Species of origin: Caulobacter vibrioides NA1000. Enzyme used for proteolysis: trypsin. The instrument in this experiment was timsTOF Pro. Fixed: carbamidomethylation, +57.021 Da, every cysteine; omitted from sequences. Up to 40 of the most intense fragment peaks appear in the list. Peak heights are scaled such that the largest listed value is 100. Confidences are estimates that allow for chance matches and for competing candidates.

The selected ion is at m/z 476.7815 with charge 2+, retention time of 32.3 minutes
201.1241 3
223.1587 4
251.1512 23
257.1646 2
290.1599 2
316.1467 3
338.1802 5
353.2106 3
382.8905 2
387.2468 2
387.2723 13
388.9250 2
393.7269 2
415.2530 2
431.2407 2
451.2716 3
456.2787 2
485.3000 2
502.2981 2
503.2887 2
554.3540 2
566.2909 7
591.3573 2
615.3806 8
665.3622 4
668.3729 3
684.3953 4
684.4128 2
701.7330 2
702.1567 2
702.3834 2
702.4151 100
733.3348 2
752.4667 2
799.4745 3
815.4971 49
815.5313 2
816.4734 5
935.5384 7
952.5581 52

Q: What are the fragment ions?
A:
int(LS) 201.1241
a2 223.1587
b2 251.1512
b3 338.1802
y3 387.2723
b4 451.2716
y4 502.2981
b5 566.2909
y5 615.3806
b6 665.3622
y6-H2O 684.3953
y6 702.4151
y7 815.4971
precursor 952.5581

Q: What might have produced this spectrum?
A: HLSLDVLR
Reliability: 99%

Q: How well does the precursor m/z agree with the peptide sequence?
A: -1.8 ppm, based on a calculated m/z of 476.7824.

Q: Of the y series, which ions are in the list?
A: y3, y4, y5, y6 and y7.